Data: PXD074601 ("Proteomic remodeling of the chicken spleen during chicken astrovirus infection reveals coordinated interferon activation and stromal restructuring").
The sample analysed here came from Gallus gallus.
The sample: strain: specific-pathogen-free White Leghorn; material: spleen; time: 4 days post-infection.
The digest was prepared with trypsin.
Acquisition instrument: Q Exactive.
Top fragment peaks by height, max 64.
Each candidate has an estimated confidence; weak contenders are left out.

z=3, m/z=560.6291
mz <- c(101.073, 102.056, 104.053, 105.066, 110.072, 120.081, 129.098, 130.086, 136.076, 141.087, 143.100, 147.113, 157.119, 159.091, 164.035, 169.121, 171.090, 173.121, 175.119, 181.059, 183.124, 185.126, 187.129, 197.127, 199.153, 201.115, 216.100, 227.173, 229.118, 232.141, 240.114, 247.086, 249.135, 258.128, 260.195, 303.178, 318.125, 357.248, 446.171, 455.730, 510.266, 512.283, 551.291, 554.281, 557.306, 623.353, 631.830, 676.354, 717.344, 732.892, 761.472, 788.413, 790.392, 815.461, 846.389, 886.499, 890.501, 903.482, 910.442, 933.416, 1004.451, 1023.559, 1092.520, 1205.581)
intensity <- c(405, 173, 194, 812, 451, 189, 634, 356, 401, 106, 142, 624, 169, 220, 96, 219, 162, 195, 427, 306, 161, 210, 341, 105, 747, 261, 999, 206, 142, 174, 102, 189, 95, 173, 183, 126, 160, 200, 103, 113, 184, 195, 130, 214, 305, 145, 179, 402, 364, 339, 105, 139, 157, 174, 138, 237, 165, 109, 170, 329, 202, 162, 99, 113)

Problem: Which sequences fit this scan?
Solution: {"SQIAQEHALQENAIK": "99%"}

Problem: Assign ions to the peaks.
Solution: 102.06 imm E; 110.07 imm H; 130.09 y1-17; 147.11 y1; 216.10 b2; 260.20 y2; 510.27 b5-18; 512.28 y9^2; 631.83 y11-18^2; 676.35 y12^2; 732.89 y13^2; 788.41 y14-17^2; 815.46 y7; 886.50 y8; 1023.56 y9